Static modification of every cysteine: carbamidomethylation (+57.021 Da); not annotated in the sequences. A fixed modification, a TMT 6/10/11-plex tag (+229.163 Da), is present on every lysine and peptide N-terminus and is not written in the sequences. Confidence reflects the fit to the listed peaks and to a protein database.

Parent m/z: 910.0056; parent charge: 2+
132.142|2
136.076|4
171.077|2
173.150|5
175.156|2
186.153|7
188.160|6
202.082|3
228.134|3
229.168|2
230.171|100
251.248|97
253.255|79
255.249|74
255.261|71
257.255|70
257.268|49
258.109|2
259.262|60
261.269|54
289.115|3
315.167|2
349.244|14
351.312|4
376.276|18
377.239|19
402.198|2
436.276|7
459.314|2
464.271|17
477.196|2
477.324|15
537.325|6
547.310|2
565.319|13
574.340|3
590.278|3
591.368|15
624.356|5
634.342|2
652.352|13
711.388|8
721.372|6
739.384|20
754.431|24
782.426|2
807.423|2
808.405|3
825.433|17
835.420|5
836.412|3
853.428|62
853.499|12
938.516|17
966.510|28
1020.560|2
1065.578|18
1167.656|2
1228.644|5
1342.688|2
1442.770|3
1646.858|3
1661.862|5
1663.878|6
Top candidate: FSTSSNIVYNTK (near certain, 99%)
Mods: only the fixed ones; Elemental formula: C76[13C]8H133N17[15N]2O25; Calculated mass: 1817.9929 Da; Precursor mass error: +2.1 ppm; Intensity explained: 44%; Bonds covered: 11 of 11; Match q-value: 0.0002; From protein: VWFD domain-containing protein (MGAL_10B092382A, A0A8B6HNF8); Taxon: Mytilus galloprovincialis; Observed mass: 1817.997 Da; Stretches of unproven order: none
Explained peaks: Y immonium = 136.076 | intact tag = 230.171 | SSN internal = 289.115 | SNI internal = 315.167 | a1+ = 349.244 | y1+ = 376.276 | b1+ = 377.239 | SSNI internal = 402.198 | a2+ = 436.276 | y2-H2O+ = 459.314 | b2+ = 464.271 | y2+ = 477.324 | a3+ = 537.325 | b3-H2O+ = 547.310 | b3+ = 565.319 | y3-NH3+ = 574.340 | y3+ = 591.368 | a4+ = 624.356 | b4-H2O+ = 634.342 | b4+ = 652.352 | a5+ = 711.388 | b5-H2O+ = 721.372 | b5+ = 739.384 | y4+ = 754.431 | a6+ = 825.433 | b6-H2O+ = 835.420 | b6+ = 853.428 | y5+ = 853.499 | a7+ = 938.516 | b7+ = 966.510 | b8+ = 1065.578 | y8+ = 1167.656 | b9+ = 1228.644 | b10+ = 1342.688 | y11+ = 1442.770

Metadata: The material is from Mytilus galloprovincialis. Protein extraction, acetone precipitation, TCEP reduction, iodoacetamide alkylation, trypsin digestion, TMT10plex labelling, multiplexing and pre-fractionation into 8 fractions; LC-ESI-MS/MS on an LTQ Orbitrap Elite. Conditions of this sample: material: oocytes; multiplexed conditions: seawater control, DMSO 1.5 M, ethylene glycol 1.5 M, each cryoprotectant with flash freezing or monitored slow freezing; fraction: 6. The digest was prepared with trypsin. MS instrument: LTQ Orbitrap Elite.